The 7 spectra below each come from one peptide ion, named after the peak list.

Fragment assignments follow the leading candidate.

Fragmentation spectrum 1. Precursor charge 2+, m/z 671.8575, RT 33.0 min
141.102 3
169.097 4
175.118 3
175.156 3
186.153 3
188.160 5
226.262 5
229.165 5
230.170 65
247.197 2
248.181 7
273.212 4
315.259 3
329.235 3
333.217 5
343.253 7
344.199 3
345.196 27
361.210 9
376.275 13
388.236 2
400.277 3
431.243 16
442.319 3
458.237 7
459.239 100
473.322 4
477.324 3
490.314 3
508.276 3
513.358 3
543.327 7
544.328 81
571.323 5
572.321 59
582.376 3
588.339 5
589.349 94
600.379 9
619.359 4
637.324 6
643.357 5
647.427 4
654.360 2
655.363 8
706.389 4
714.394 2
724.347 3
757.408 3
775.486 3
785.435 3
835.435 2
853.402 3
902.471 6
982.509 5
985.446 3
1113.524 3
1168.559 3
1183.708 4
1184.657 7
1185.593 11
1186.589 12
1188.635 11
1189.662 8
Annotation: 230.17 intact tag, 333.22 a1, 361.21 b1, 376.28 y1, 490.31 y2, 508.28 b2, 619.36 y3, 637.32 b3, 706.39 y4, 724.35 b4, 835.44 y5, 853.40 b5, 982.51 y6
Interpretation: (tmt)-MFESENK(tmt)
Confidence: probable
Runners-up: none
Molecular formula: C53[13C]8H97N11[15N]2O18S | Protein match: tRNA (guanosine(18)-2'-O)-methyltransferase TARBP1 (TARBP1, Q13395)

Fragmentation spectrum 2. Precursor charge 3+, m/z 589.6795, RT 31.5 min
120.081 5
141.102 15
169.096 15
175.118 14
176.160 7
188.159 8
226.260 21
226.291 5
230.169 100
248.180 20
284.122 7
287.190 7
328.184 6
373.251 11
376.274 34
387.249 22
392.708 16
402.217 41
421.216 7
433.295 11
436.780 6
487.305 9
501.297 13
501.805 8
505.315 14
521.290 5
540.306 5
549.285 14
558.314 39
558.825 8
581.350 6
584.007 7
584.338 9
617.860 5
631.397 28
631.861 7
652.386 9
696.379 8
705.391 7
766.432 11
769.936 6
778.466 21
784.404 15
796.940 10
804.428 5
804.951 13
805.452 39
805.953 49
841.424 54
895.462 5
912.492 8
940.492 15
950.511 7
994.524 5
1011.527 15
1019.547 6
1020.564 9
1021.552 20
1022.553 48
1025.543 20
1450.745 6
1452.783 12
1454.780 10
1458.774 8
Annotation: 120.08 imm F, 230.17 intact tag, 287.19 b1, 376.27 y1, 387.25 b3^2+, 436.78 b4^2+, 487.31 y2-H2O, 501.30 b5^2+, 505.32 y2, 558.31 b6^2+, 584.01 prec-NH3^3+, 584.34 prec-NH3^3+ iso1, 631.86 b7^2+, 652.39 y3, 696.38 b8^2+, 766.43 y4, 895.46 y5, 994.52 y6
Interpretation: (tmt)-GK(tmt)EVENFEK(tmt)
Confidence: confident
Runners-up: none
Molecular formula: C71[13C]12H134N15[15N]3O23

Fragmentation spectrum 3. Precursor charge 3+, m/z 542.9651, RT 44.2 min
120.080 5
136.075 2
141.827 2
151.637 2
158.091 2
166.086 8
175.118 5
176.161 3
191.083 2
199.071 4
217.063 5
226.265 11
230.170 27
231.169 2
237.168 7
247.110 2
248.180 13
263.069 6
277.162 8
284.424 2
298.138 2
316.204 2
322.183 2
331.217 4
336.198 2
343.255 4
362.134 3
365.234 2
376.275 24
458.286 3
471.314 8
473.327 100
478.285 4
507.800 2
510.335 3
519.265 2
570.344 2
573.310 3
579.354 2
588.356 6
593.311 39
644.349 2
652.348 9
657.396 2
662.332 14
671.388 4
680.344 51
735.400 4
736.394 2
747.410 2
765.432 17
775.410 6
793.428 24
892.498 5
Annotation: 120.08 imm F, 230.17 intact tag, 237.17 y2^2+, 247.11 internal-VM(ox), 263.07 internal-M(ox)D, 331.22 b1, 362.13 internal-VM(ox)D, 376.28 y1, 473.33 y2, 478.29 b2, 570.34 y3-H2O, 588.36 y3, 593.31 b3, 652.35 a4, 662.33 b4-H2O, 671.39 y4-CH4SO, 680.34 b4, 765.43 a5, 775.41 b5-H2O, 793.43 b5, 892.50 b6
Interpretation: (tmt)-TFDSIVM(ox)DPK(tmt)
Confidence: confident
Runners-up: none
Molecular formula: C67[13C]8H121N13[15N]2O22S | Protein match: Protein disulfide-isomerase A4 (PDIA4, P13667)

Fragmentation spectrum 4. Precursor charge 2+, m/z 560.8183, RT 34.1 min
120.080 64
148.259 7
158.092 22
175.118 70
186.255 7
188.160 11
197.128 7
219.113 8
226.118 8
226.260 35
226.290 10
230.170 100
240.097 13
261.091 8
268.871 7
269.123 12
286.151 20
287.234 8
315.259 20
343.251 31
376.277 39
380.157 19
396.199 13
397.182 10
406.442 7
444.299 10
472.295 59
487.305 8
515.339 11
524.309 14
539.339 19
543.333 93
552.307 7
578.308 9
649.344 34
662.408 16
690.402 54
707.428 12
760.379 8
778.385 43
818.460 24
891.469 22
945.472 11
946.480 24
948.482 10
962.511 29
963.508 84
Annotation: 120.08 imm F, 158.09 y1-NH3, 175.12 y1, 219.11 internal-AF, 230.17 intact tag, 286.15 y2-NH3, 315.26 a1, 343.25 b1, 444.30 a2, 472.30 b2, 515.34 a3, 543.33 b3, 552.31 prec-NH3^2+, 578.31 y4, 649.34 y5, 662.41 a4, 690.40 b4, 760.38 y6-H2O, 778.39 y6, 818.46 b5
Interpretation: (tmt)-LEAFQQR
Confidence: confident
Runners-up: none
Molecular formula: C47[13C]4H82N13[15N]O14

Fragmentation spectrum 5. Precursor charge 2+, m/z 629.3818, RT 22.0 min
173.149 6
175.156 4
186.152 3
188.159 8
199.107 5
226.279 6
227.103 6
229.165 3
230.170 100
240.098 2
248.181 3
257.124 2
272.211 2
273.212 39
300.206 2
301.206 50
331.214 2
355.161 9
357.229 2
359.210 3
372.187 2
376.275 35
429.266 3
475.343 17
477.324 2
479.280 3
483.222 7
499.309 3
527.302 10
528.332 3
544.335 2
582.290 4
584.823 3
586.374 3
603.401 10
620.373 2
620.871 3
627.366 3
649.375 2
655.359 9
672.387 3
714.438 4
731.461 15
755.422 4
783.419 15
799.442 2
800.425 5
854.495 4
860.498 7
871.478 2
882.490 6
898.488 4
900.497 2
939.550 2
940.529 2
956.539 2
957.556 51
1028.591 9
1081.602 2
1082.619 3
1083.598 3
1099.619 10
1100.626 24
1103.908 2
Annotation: 199.11 internal-PE-CO, 227.10 internal-PE, 230.17 intact tag, 257.12 internal-QQ, 273.21 a1, 301.21 b1, 355.16 internal-PEQ, 376.28 y1, 475.34 y2, 479.28 y6^2+, 483.22 internal-PEQQ, 499.31 a3, 527.30 b3, 582.29 internal-PEQQV, 586.37 y3-NH3, 603.40 y3, 620.37 prec-H2O^2+, 620.87 prec-NH3^2+, 627.37 a4, 655.36 b4, 714.44 y4-NH3, 731.46 y4, 755.42 a5, 783.42 b5, 854.50 a6, 860.50 y5, 882.49 b6, 939.55 y6-H2O, 940.53 y6-NH3, 957.56 y6
Interpretation: (tmt)-APEQQVK(tmt)
Confidence: confident
Runners-up: none
Molecular formula: C50[13C]8H98N12[15N]2O16 | Protein match: Triple functional domain protein (TRIO, O75962)

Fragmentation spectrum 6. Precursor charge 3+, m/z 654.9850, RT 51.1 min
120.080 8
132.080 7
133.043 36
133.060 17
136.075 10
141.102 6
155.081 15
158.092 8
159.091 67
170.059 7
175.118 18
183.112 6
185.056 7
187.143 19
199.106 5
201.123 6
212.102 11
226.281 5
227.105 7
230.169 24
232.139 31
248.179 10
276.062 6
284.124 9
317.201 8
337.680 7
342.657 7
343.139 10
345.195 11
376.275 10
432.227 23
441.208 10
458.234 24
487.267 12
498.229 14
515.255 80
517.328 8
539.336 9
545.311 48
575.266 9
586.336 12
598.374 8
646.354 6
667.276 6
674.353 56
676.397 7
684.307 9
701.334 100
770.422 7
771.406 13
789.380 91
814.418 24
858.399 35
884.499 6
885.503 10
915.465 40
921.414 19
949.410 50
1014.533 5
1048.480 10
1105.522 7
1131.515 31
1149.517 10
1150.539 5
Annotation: 133.04 imm C(cam), 155.08 internal-GP, 158.09 y1-NH3, 159.09 imm W, 175.12 y1, 183.11 internal-SL-H2O, 201.12 internal-SL, 230.17 intact tag, 232.14 y2, 276.06 internal-DC(cam), 284.12 internal-GPE, 317.20 a1, 342.66 y6-NH3^2+, 345.20 b1, 432.23 b2, 441.21 y4-NH3, 458.23 y4, 498.23 y5-NH3, 515.26 y5, 545.31 b3, 646.35 a4, 674.35 b4, 684.31 y6-NH3, 701.33 y6, 789.38 b5, 814.42 y7, 915.47 y8, 921.41 a6, 949.41 b6, 1014.53 y9, 1048.48 b7, 1131.52 b8-H2O, 1149.52 b8
Interpretation: (tmt)-DSLEDC(cam)VTIWGPEGR
Confidence: confident
Runners-up: none
Molecular formula: C81[13C]4H132N21[15N]O29S | Protein match: C-type mannose receptor 2 (MRC2, Q9UBG0)

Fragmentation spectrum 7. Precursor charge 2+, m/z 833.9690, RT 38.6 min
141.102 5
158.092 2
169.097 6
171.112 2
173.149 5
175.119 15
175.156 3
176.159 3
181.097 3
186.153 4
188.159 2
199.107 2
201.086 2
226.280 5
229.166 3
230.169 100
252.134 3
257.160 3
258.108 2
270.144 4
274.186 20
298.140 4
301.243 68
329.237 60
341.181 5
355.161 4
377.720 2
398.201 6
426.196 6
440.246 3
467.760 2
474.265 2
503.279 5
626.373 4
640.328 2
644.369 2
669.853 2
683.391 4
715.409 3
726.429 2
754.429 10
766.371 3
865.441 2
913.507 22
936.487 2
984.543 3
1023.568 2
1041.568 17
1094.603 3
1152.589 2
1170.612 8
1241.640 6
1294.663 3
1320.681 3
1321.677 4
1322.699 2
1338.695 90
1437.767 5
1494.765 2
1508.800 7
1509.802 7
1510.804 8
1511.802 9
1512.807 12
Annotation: 141.10 internal-PA-CO, 158.09 y1-NH3, 169.10 internal-PA, 171.11 internal-AV, 175.12 y1, 181.10 internal-PT-H2O, 199.11 internal-PT, 201.09 internal-AE, 230.17 intact tag, 252.13 internal-APT-H2O, 257.16 y2-NH3, 258.11 internal-AEG, 270.14 internal-APT, 274.19 y2, 298.14 internal-PAE, 301.24 a1, 329.24 b1, 341.18 internal-APTA, 355.16 internal-PAEG, 426.20 internal-PAEGA, 474.27 y4, 626.37 b4, 644.37 y6, 669.85 y14^2+, 683.39 b5, 715.41 y7, 726.43 a6, 754.43 b6, 913.51 y9, 984.54 y10, 1023.57 b9, 1041.57 y11, 1094.60 b10, 1152.59 y12-H2O, 1170.61 y12, 1241.64 y13, 1320.68 y14-H2O, 1321.68 y14-NH3, 1338.70 y14
Interpretation: (tmt)-VPAEGAPTAAVAEVR
Confidence: confident
Runners-up: none
Molecular formula: C70[13C]4H124N19[15N]O23 | Protein match: RNA polymerase II subunit A C-terminal domain phosphatase (CTDP1, Q9Y5B0)

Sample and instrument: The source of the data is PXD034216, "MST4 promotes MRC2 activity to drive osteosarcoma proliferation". Taxonomy: Homo sapiens. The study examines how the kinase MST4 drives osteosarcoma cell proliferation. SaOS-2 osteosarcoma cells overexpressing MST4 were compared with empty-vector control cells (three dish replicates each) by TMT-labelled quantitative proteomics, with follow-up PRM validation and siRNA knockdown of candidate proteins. The sample: strain: SaOS-2; material: osteosarcoma cells; tmt mix: MST4 overexpression and empty vector control, three replicates each. Digestion: trypsin. These are HCD spectra acquired on Orbitrap Fusion.